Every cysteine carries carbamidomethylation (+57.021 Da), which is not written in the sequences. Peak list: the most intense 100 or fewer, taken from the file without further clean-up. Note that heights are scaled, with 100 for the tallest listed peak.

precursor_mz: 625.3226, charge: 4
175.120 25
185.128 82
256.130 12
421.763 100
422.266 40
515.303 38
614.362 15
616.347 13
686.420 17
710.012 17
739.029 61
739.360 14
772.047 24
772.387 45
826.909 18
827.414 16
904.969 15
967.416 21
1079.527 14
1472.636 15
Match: AIVSSMTPEERENPDLLTPSRR
ID confidence: strong, 90%
Modifications: none
Elemental formula: C104H176N32O37S
Theoretical neutral mass: 2497.2595 Da
Precursor error: +0.7 ppm
Explained intensity: 79%
Cleavages seen: 8 of 21
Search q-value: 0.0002
Source protein: Signal recognition particle protein (ffh, Q54431)
Position in protein: 378-399
Residues the ladder does not order: A1-I2, S5-T7, P8-D15, P19-R21
Peak labels: 175.120 (y_1) | 185.128 (b_2) | 421.763 (y_7^2+) | 422.266 (y_7^2+ iso1) | 515.303 (y_4) | 616.347 (y_5) | 710.012 (y_18^3+) | 739.029 (y_19^3+) | 739.360 (y_19^3+ iso1) | 772.047 (y_20^3+) | 772.387 (y_20^3+ iso1) | 904.969 (y_15^2+)

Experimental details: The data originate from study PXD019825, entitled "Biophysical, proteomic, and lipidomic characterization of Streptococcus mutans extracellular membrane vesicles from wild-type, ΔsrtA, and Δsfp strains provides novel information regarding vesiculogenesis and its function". The sample comes from Streptococcus mutans serotype C. Recorded for this sample: material: cytoplasmic membrane; medium: Terleckyj defined medium; genotype: sfp deletion. Protease for the digest: trypsin. Note that the instrument was Q Exactive HF.